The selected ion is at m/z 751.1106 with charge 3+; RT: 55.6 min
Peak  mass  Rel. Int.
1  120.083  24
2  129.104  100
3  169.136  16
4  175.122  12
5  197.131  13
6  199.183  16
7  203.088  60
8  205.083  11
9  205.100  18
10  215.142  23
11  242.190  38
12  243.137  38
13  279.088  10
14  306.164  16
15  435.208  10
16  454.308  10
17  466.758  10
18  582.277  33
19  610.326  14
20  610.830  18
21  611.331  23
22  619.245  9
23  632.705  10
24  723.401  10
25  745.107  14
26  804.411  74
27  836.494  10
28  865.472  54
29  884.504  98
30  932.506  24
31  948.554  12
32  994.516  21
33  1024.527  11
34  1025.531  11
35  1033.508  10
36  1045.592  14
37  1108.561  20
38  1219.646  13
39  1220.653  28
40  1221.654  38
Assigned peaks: 175.122 = y1 | 804.411 = y7 | 932.506 = y8 | 466.758 = y8++ | 1045.592 = y9 | 884.504 = y17++ | 948.554 = y18++ | 632.705 = y18+++ | 243.137 = b2 | 215.142 = a2 | 745.107 = prec-H2O+++ | 120.083 = imm. F
Peptide matches:
  EILKPGGDVLALIKPQFEAGR	strong
Calculated monoisotopic mass: 2250.2736 Da; Precursor error: +16.1 ppm; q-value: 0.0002; From protein: TlyA family RNA methyltransferase (CKN69_12610, A0A7Z8G4D0); Residues: 169-189; Observed mass: 2250.310 Da
Probable second peptide in the scan: FGSTNEIGIFEMR, charge 2, m/z 750.87; its peaks: 205.100 = b2 | 306.164 = y2 | 435.208 = y3 | 582.277 = y4 | 865.472 = y7 | 994.516 = y8 | 1108.561 = y9

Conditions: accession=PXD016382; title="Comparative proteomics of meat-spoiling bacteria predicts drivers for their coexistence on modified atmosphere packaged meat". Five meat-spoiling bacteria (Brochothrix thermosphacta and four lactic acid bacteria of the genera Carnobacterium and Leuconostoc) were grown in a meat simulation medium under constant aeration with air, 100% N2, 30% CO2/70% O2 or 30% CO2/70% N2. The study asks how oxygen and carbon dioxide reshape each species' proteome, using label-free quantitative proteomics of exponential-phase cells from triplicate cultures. Recorded for this sample: material: bacterial cells; medium: meat simulation medium; time: exponential growth phase. For digestion, trypsin was used. For these measurements the instrument was Q Exactive HF-X and fragmentation was done by HCD.